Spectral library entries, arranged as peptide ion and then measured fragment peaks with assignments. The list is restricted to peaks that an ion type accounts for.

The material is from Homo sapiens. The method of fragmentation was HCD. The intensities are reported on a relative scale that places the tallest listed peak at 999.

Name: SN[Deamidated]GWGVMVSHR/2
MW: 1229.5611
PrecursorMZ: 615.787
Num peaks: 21
110.072 243 immonium H
159.092 460 immonium W
175.119 268 y(1)
203.066 71 b(2)
244.108 135 int. GW
260.088 82 b(3)
399.210 348 y(3)
418.172 280 a(4)
446.167 77 b(4)
477.735 145 y(8)-NH3(2+)
485.179 103 b(5)-H2O
486.247 111 y(8)(2+)
498.280 294 y(4)
514.759 108 y(9)(2+)
572.269 96 y(10)(2+)
629.319 775 y(5)
728.386 266 y(6)
768.375 63 y(7)-NH3
785.408 999 y(7)
971.494 172 y(8)
1028.503 95 y(9)
Est. probability: 0.99

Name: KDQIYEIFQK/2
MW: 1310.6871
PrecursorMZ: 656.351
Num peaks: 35
101.071 270 immonium Q
101.108 159 a(1)
120.081 558 immonium F
129.102 999 y(1)-H2O
130.086 202 y(1)-NH3
136.076 244 immonium Y
147.113 430 y(1)
226.118 159 b(2)-H2O
227.102 161 b(2)-NH3
244.092 132 int. DQ
244.129 201 b(2)
257.160 207 y(2)-H2O
258.144 339 y(2)-NH3
275.171 252 y(2)
276.134 194 int. FQ
355.160 110 b(3)-NH3
357.176 93 int. DQI
372.188 102 b(3)
406.197 102 int. IYE
422.239 410 y(3)
457.276 140 a(4)
485.270 124 b(4)
535.323 168 y(4)
647.347 103 prec-H2O(2+)
647.837 221 prec-NH3(2+)
648.336 241 b(5)
664.372 126 y(5)
777.377 275 b(6)
827.429 422 y(6)
890.460 343 b(7)
940.510 179 y(7)
1037.530 201 b(8)
1051.538 102 y(8)-NH3
1068.571 153 y(8)
1183.599 314 y(9)
Est. probability: 0.99

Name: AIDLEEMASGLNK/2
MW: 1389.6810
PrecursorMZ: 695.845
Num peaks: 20
102.056 142 immonium E
104.054 175 immonium M
129.102 246 y(1)-H2O
147.113 123 y(1)
157.134 999 a(2)
185.129 450 b(2)
201.123 421 int. ID-CO
229.118 240 int. ID
261.157 138 y(2)
300.156 673 b(3)
358.162 102 int. DLE
431.262 183 y(4)
518.295 260 y(5)
589.330 257 y(6)
687.332 60 prec-NH3(2+)
720.372 245 y(7)
849.411 326 y(8)
978.452 334 y(9)
1091.534 190 y(10)
1206.569 431 y(11)
Est. probability: 0.99

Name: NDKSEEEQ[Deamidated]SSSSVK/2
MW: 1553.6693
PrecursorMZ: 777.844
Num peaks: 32
129.102 845 y(1)-H2O
130.087 79 y(1)-NH3
147.113 245 y(1)
202.083 73 a(2)
230.078 121 b(2)
244.130 87 int. DK
246.182 103 y(2)
333.215 69 y(3)
340.163 72 b(3)-H2O
341.147 113 b(3)-NH3
358.172 180 b(3)
420.247 44 y(4)
427.197 44 b(4)-H2O
445.207 150 b(4)
507.280 81 y(5)
556.239 39 b(5)-H2O
574.250 96 b(5)
594.315 177 y(6)
663.306 622 y(12)(2+)
703.288 43 b(6)
720.822 186 y(13)(2+)
723.349 145 y(7)
768.836 514 prec-H2O(2+)
769.333 738 prec-NH3(2+)
832.327 73 b(7)
852.393 295 y(8)
961.376 36 b(8)
981.438 276 y(9)
1110.482 316 y(10)
1179.507 78 y(11)-H2O
1197.514 999 y(11)
1325.619 69 y(12)
Est. probability: 0.99